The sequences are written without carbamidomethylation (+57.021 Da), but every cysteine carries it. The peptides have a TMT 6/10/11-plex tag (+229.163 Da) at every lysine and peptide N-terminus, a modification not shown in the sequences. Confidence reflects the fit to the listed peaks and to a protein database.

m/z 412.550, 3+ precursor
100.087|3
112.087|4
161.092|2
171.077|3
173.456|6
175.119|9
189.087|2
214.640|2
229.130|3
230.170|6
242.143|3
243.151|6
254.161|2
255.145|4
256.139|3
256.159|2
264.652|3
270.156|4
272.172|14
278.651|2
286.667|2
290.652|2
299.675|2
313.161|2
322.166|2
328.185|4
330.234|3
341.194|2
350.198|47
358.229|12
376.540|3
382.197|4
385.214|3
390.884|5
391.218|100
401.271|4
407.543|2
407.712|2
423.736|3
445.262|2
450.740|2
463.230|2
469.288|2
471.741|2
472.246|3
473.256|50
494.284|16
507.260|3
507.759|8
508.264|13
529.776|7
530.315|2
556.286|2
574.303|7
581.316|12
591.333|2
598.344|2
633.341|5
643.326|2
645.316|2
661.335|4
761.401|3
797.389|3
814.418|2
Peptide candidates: {"QDTSM(ox)RPR": "99%"}
Modified residues: oxidation on M5
Bond coverage: 7 of 7
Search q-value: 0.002
Protein: Izumo sperm-egg fusion protein 4 (IZUMO4, Q1ZYL8)
Neutral mass: 1234.628 Da
Residues whose order the peaks leave open: none
Peak identities: imm(R-NH3) = 112.087, y(1) = 175.119, y(3)^2 = 214.640, cleaved tag = 230.170, y(2)-H2O = 254.161, y(2)-NH3 = 255.145, y(2) = 272.172, a(1) = 330.234, y(6)-CH4SO^2 = 350.198, b(1) = 358.229, y(6)^2 = 382.197, prec-CH4SO^3 = 391.218, a(2) = 445.262, b(2) = 473.256, b(3) = 574.303, y(5)-CH4SO = 598.344, a(4) = 633.341, b(4)-H2O = 643.326, y(5)-NH3 = 645.316, b(4) = 661.335, y(7)-CH4SO = 814.418

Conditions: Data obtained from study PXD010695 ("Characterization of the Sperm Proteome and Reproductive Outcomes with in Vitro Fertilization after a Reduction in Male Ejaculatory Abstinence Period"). organism=Homo sapiens. Sample details: material: sperm from semen; clinical group: normal. enzyme=trypsin. Which instrument and fragmentation? Orbitrap Fusion and HCD.